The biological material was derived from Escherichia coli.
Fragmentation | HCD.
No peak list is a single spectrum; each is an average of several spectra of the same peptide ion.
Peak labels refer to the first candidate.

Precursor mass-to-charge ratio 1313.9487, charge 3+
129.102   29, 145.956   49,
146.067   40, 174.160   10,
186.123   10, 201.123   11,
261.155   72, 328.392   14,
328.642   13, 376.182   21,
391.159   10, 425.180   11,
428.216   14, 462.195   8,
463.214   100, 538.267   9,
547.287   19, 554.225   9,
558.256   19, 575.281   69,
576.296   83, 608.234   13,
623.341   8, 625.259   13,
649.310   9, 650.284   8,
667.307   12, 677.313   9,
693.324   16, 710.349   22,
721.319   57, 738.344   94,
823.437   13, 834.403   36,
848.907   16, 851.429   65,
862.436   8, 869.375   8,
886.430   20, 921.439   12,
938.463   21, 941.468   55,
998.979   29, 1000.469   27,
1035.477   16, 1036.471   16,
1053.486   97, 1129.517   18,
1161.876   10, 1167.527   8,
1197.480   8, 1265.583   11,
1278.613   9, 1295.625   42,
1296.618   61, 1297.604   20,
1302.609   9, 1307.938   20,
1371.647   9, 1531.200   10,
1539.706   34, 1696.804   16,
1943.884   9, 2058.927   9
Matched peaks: 129.102 is y(1)-H2O+, 201.123 is a(2)+, 623.341 is y(5)+, 649.310 is a(6)+, 677.313 is b(6)+, 848.907 is y(15)++, 862.436 is b(8)+, 941.468 is y(17)++, 998.979 is y(18)++, 1296.618 is y(11)-H2O+, 1297.604 is y(11)-NH3+, 1307.938 is parent-H2O+++, 1371.647 is y(12)+, 1531.200 is y(27)-NH3++, 1539.706 is y(27)++, 1696.804 is y(15)+, 1943.884 is b(17)+, 2058.927 is b(18)+
Ranking:
* EVIDGYGKPATFYQMQDN[Deamidated]GKPVEGHASQMHYELAK: 60%